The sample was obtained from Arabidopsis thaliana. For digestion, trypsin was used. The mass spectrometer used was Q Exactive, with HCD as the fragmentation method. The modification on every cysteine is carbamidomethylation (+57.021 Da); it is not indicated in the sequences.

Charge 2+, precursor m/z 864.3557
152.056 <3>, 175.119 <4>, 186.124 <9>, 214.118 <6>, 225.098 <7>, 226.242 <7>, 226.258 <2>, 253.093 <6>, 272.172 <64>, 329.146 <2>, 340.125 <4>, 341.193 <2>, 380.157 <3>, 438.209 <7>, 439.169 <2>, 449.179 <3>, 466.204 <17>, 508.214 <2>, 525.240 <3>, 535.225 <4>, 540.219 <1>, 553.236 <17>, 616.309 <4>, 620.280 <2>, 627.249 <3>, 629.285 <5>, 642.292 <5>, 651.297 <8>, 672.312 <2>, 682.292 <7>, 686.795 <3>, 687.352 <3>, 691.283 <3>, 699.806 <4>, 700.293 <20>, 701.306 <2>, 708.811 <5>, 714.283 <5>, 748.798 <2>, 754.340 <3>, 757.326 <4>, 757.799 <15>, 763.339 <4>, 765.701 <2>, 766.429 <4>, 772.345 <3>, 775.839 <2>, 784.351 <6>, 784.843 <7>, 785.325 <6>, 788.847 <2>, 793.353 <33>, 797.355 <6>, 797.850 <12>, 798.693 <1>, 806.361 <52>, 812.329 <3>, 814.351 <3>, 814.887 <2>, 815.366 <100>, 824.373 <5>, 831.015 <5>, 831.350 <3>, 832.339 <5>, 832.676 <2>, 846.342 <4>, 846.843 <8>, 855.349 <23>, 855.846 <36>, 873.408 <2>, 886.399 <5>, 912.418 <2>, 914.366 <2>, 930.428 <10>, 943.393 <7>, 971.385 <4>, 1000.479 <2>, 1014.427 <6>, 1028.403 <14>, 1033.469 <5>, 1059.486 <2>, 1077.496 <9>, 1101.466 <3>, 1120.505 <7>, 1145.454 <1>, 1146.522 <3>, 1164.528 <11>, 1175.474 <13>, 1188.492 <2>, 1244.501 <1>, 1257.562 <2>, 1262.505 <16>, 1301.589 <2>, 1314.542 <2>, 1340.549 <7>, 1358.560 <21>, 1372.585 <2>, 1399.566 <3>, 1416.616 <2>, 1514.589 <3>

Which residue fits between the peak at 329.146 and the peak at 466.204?
Delta = 137.058; match: histidine (H) (residue mass 137.059).

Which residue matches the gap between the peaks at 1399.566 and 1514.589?
The step is 115.023; aspartate (D) has residue mass 115.027 and matches it.

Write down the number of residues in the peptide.
Its length is 16 residues.

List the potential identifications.
NVDHSFGGEASSTS[+79.9663]PR
Probability: 0.99

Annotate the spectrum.
815.366 → precursor-H3PO4(2+)
272.172 → y2
855.846 → precursor-NH3(2+)
855.349 → precursor-H2O(2+)
1358.560 → b14-H3PO4
553.236 → b5
466.204 → b4
1262.505 → y12
757.799 → y14(2+)
1028.403 → y10
1175.474 → y11
1164.528 → y12-H3PO4
930.428 → y10-H3PO4
186.124 → a2
1077.496 → y11-H3PO4
651.297 → y13-H3PO4(2+)
682.292 → b6-H2O
943.393 → b9
225.098 → internal-HS
438.209 → a4
214.118 → b2
1014.427 → b10
785.325 → y7
253.093 → internal-DH
708.811 → y14-H3PO4(2+)
714.283 → y6
175.119 → y1
971.385 → y9
757.326 → b7
535.225 → b5-H2O
616.309 → y6-H3PO4
340.125 → internal-DHS
1514.589 → y14
1399.566 → y13
814.351 → b8
525.240 → a5
449.179 → b4-NH3
691.283 → y13-H2O(2+)
1101.466 → b11
627.249 → y5
439.169 → y3
1301.589 → y13-H3PO4
873.408 → y9-H3PO4
341.193 → y3-H3PO4
1416.616 → y14-H3PO4
329.146 → b3
914.366 → y8
748.798 → y14-H2O(2+)
1188.492 → b12
540.219 → y4
1244.501 → y12-H2O

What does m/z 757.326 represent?
That peak, m/z 757.326, is b7: the first 7 residues (NVDHSFG), charge 1+.

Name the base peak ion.
The ion observed at m/z 815.366 is precursor-H3PO4(2+). It represents the whole peptide after loss of phosphoric acid.

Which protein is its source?
Ethylene-responsive transcription factor ERF054 (ERF054, Q9M0J3), residues 16 to 31; number of other genes with the same peptide: 2.